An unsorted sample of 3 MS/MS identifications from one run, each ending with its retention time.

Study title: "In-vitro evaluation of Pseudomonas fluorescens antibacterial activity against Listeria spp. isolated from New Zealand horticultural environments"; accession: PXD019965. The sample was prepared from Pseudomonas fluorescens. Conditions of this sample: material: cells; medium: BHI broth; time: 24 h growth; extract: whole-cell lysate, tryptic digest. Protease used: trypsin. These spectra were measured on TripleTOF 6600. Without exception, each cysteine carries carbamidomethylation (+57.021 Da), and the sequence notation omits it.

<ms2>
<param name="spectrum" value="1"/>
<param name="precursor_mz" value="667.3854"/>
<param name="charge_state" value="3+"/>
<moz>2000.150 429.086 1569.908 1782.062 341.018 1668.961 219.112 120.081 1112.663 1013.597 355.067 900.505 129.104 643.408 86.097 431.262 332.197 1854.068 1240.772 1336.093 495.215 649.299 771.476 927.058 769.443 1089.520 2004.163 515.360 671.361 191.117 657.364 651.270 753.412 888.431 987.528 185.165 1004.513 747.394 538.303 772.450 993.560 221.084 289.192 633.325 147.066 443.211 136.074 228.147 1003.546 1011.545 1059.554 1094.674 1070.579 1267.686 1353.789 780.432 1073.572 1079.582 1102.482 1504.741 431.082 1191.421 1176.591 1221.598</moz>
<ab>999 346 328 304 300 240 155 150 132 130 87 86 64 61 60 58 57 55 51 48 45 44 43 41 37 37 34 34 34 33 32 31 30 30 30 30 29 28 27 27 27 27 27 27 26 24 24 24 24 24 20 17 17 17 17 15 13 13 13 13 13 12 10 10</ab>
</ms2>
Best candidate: FALVDDVKVLEQQLLAAK
Confidence: 99%
Competing matches: none
Labelled peaks: imm(L/I) = 86.097 | imm(F) = 120.081 | y1-H2O = 129.104 | a2 = 191.117 | b2 = 219.112 | y3 = 289.192 | b3 = 332.197 | b4 = 431.262 | y5 = 515.360 | y6 = 643.408 | y7 = 771.476 | y8 = 900.505 | y17^2+ = 927.058 | y9 = 1013.597 | y10-H2O = 1094.674 | y10 = 1112.663 | y11 = 1240.772 | y14 = 1569.908 | y15 = 1668.961 | y16 = 1782.062 | b17 = 1854.068 | p = 2000.150
Recorded at 111.8 min

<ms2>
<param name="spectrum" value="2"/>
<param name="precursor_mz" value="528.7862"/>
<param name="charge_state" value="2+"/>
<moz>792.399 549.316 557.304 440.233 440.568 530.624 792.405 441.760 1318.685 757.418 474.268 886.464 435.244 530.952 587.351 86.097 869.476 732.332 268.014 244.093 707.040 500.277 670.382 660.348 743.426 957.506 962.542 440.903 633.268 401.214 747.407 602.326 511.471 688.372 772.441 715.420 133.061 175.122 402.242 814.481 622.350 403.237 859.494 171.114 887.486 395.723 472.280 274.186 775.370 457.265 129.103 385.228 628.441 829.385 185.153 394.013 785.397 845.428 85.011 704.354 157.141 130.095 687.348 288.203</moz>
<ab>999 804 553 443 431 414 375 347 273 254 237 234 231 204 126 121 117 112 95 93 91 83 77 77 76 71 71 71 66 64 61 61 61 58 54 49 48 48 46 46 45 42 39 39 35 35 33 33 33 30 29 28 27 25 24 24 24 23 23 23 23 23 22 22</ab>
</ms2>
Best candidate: VAESLGVEPR
Confidence: 99%
Competing matches: none
Labelled peaks: imm(L/I) = 86.097 | b2 = 171.114 | y1 = 175.122 | y3 = 401.214 | a5 = 472.280 | b5 = 500.277 | y5 = 557.304 | y6 = 670.382 | y7 = 757.418 | b8 = 785.397 | y8 = 886.464 | y9 = 957.506
Recorded at 44.2 min

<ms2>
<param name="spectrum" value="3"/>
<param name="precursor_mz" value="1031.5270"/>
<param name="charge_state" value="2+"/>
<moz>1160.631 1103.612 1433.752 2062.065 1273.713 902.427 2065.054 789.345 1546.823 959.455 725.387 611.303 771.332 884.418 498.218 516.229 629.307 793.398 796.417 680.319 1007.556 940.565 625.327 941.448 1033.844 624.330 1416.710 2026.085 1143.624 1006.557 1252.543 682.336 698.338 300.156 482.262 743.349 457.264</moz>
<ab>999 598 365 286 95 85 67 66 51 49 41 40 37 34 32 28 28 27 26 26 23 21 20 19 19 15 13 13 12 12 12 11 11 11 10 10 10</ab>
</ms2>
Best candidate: LADESICIGPPLATNSYLK
Confidence: 99%
Competing matches: none
Labelled peaks: b3 = 300.156 | b5-H2O = 498.218 | b5 = 516.229 | b6-H2O = 611.303 | y5 = 624.330 | b6 = 629.307 | y6 = 725.387 | b7-H2O = 771.332 | b7 = 789.345 | y7 = 796.417 | b8-H2O = 884.418 | b8 = 902.427 | b9-H2O = 941.448 | b9 = 959.455 | y9 = 1006.557 | y10 = 1103.612 | y11-NH3 = 1143.624 | y11 = 1160.631 | y12 = 1273.713 | y13-NH3 = 1416.710 | y13 = 1433.752 | y14 = 1546.823 | p = 2062.065
Recorded at 84.7 min